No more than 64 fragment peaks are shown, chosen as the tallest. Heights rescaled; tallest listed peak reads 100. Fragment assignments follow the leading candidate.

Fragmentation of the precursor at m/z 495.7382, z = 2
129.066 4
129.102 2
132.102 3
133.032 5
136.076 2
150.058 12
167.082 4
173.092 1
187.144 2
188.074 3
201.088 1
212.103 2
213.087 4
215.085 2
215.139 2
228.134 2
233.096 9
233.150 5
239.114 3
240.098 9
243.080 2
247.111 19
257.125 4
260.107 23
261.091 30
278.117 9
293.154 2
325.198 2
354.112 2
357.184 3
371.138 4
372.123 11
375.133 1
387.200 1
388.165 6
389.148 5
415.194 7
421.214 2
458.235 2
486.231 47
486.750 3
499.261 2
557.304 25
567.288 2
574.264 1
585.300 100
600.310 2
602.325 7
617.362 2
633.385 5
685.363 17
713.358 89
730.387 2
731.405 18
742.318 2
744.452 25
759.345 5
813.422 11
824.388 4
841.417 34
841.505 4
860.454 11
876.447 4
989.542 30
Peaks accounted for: 585.300: b5, 713.358: b6, 486.231: b4, 841.417: b7, 261.091: y2-NH3, 557.304: a5, 260.107: y2-H2O, 685.363: a6, 150.058: y1, 813.422: a7, 278.117: y2, 415.194: b3, 388.165: y3-H2O, 389.148: y3-NH3, 257.125: QQ internal, 824.388: b7-NH3, 357.184: b6^2+, 458.235: a4, 293.154: b5^2+, 421.214: b7^2+, 228.134: VQ internal, 567.288: b5-H2O, 387.200: a3, 201.088: EA internal, 173.092: EA-CO internal
Suggested sequence: REEAVQQM [firm, 99%]
Calculated monoisotopic mass: 989.4600 Da
Precursor error: +1.8 ppm
Matched intensity: 67%
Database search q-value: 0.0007
Order taken from the database: R1-E3

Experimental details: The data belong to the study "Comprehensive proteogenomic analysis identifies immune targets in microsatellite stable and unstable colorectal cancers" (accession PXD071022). The sample was prepared from Homo sapiens. Experimental condition: material: primary tumor tissue (large intestine); clinical group: colorectal adenocarcinoma; extract: HLA class I peptides (W6/32 immunoprecipitation). No protease was used to prepare these peptides. Spectrometer: Orbitrap Ascend.